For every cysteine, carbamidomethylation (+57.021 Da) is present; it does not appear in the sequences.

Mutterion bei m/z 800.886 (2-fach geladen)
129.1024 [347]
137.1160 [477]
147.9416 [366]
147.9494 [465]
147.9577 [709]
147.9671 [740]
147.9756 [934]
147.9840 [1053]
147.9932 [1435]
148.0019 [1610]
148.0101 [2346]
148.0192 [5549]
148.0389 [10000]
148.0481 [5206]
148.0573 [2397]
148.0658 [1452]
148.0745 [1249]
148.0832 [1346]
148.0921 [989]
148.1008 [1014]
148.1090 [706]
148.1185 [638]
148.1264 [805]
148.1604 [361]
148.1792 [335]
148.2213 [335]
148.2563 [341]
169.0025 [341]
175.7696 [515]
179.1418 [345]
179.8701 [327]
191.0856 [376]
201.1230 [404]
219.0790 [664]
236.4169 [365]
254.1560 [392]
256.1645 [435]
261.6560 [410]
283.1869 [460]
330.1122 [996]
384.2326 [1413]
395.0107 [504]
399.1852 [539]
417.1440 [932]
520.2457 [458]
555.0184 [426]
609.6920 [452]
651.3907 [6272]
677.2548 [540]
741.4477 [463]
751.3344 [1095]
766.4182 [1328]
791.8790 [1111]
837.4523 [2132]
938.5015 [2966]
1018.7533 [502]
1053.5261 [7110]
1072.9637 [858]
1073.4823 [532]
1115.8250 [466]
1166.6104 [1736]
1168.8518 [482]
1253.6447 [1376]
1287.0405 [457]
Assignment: MSESLDTADPAVTGAK[Label:13C(6)15N(2)] (near certain, 99%)
PTMs: a heavy SILAC label on K16; Monoisotopic mass: 1599.7542 Da; Backbone bonds with an ion: 10 of 15; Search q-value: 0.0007; Taxon: Homo sapiens; Neutral mass: 1599.757 Da; Residues the ladder does not order: M1-S2, P10-V12, G14-K16
Ions assigned: y11 at 1053.5261 | y7 at 651.3907 | y10 at 938.5015 | y9 at 837.4523 | y12 at 1166.6104 | y4 at 384.2326 | y13 at 1253.6447 | y8 at 766.4182 | parent-H2O^2+ at 791.8790 | b3-H2O at 330.1122 | b4-H2O at 417.1440 | b2 at 219.0790 | y1-H2O at 137.1160 | y3 at 283.1869 | a2 at 191.0856

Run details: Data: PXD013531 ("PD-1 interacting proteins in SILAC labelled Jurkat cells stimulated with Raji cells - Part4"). Species: Homo sapiens. Jurkat-PD-1-OST cells mixed with SILAC heavy (Lys8/Arg10) Raji cells plus SEE, lysed in n-dodecyl-β-maltoside, Strep-Tactin affinity purification, trypsin digestion; Orbitrap Fusion Lumos HCD data-dependent acquisition. Sample conditions: strain: Jurkat T cells with heavy-labelled Raji B cells; material: PD-1-OST affinity-purified complexes from cell lysate; extract: Strep-Tactin affinity purification. Digest: trypsin. For these measurements the instrument was Orbitrap Fusion Lumos. These are deconvoluted peaks, so an ion of higher charge, the precursor included, can appear at its 1+ m/z.